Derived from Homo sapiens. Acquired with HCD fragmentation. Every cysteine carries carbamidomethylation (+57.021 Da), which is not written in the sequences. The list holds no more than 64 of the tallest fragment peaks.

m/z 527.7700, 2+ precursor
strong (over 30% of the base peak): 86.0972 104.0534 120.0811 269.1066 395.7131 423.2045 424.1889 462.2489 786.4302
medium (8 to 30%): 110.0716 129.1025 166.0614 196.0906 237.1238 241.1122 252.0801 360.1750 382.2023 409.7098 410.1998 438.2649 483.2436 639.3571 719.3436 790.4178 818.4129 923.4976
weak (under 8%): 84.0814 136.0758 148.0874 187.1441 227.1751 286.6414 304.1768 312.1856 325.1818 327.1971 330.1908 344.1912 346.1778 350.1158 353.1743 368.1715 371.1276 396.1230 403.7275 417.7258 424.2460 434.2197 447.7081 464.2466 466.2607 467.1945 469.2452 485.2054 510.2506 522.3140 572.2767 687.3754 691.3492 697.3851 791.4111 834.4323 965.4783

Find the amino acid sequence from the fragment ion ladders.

The neutral mass of the precursor (m/z 527.7700, 2+) is 1053.525 Da.

y series | from C-terminus | start H2O + H+ (19.018):
y2 237.1238: +218.1060 = perhaps A + F (order unknown)
y ion 639.3571: +402.2333 = a gap of unknown composition
y ion 786.4302: +147.0731 = F
Subtract the last y ion from the whole peptide (MH+): 268.10 = perhaps H + M (order unknown)

b series, read from the N-terminus, beginning at a proton (1.007):
b2 269.1066: +268.0993 = perhaps H + M (order unknown)
b4 572.2767: +303.1701 = perhaps F + R (order unknown)
b5 719.3436: +147.0669 = F
b6 818.4129: +99.0693 = V
b7 965.4783: +147.0654 = F
Going from the last b ion to the whole peptide (MH+ minus water): 71.04 = A

b 572.2767 plus y 639.3571 differs from the neutral mass plus two protons by 156.09 = R

These singly charged ions give only part of the sequence: [268.0993]FRFVFA.

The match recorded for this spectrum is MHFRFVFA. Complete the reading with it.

268.0993 Da is MH, whose residues add up to 268.099.
Peptide mass: 1053.522 Da (calculated).

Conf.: secure, 99%
Annotated peaks: 104.0534 = imm(M) | 110.0716 = imm(H) | 120.0811 = imm(F) | 237.1238 = y2 | 241.1122 = a2 | 269.1066 = b2 | 286.6414 = b4 2+ | 304.1768 = int FR | 360.1750 = b5 2+ | 409.7098 = b6 2+ | 462.2489 = y7 2+ | 483.2436 = b7 2+ | 572.2767 = b4 | 639.3571 = y5 | 691.3492 = a5 | 719.3436 = b5 | 786.4302 = y6 | 790.4178 = a6 | 818.4129 = b6 | 965.4783 = b7